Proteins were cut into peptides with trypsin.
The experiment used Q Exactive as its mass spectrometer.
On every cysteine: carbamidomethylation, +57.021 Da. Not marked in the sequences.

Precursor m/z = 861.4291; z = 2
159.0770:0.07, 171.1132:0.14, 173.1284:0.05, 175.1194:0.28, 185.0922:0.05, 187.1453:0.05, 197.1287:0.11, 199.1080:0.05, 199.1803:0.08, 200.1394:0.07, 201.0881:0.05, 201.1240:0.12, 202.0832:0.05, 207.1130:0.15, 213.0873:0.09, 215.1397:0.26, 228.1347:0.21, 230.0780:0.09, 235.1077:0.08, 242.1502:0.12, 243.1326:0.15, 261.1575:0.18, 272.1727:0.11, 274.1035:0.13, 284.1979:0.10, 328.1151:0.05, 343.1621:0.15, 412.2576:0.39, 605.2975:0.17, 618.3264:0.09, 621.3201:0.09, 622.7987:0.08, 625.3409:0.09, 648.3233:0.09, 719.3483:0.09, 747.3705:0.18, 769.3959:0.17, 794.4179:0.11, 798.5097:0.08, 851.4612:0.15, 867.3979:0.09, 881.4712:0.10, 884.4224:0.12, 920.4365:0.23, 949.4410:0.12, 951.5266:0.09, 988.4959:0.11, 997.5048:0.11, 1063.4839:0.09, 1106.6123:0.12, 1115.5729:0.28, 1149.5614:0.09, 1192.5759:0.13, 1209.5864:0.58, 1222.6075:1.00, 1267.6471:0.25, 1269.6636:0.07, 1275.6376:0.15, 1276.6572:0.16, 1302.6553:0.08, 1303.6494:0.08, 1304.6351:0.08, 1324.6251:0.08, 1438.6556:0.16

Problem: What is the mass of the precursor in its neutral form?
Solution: By the relation M = (m/z − 1.00728) × 2, M is 1720.844 Da.

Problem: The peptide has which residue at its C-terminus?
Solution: K (lysine).

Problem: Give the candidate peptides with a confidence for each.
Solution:
1. GLINDPDLDGSHNINK | 99%

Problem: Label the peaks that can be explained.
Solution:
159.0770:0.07 unassigned, 171.1132:0.14 b2, 173.1284:0.05 unassigned, 175.1194:0.28 unassigned, 185.0922:0.05 unassigned, 187.1453:0.05 unassigned, 197.1287:0.11 unassigned, 199.1080:0.05 unassigned, 199.1803:0.08 unassigned, 200.1394:0.07 unassigned, 201.0881:0.05 unassigned, 201.1240:0.12 unassigned, 202.0832:0.05 unassigned, 207.1130:0.15 unassigned, 213.0873:0.09 unassigned, 215.1397:0.26 unassigned, 228.1347:0.21 unassigned, 230.0780:0.09 unassigned, 235.1077:0.08 unassigned, 242.1502:0.12 unassigned, 243.1326:0.15 unassigned, 261.1575:0.18 y2, 272.1727:0.11 unassigned, 274.1035:0.13 unassigned, 284.1979:0.10 b3, 328.1151:0.05 int DPD, 343.1621:0.15 int IND, 412.2576:0.39 unassigned, 605.2975:0.17 y11^2, 618.3264:0.09 unassigned, 621.3201:0.09 unassigned, 622.7987:0.08 unassigned, 625.3409:0.09 y5, 648.3233:0.09 unassigned, 719.3483:0.09 unassigned, 747.3705:0.18 unassigned, 769.3959:0.17 y7, 794.4179:0.11 unassigned, 798.5097:0.08 unassigned, 851.4612:0.15 unassigned, 867.3979:0.09 y8-17, 881.4712:0.10 unassigned, 884.4224:0.12 y8, 920.4365:0.23 unassigned, 949.4410:0.12 unassigned, 951.5266:0.09 unassigned, 988.4959:0.11 unassigned, 997.5048:0.11 y9, 1063.4839:0.09 unassigned, 1106.6123:0.12 unassigned, 1115.5729:0.28 unassigned, 1149.5614:0.09 unassigned, 1192.5759:0.13 unassigned, 1209.5864:0.58 y11, 1222.6075:1.00 unassigned, 1267.6471:0.25 unassigned, 1269.6636:0.07 unassigned, 1275.6376:0.15 unassigned, 1276.6572:0.16 unassigned, 1302.6553:0.08 unassigned, 1303.6494:0.08 unassigned, 1304.6351:0.08 unassigned, 1324.6251:0.08 y12, 1438.6556:0.16 y13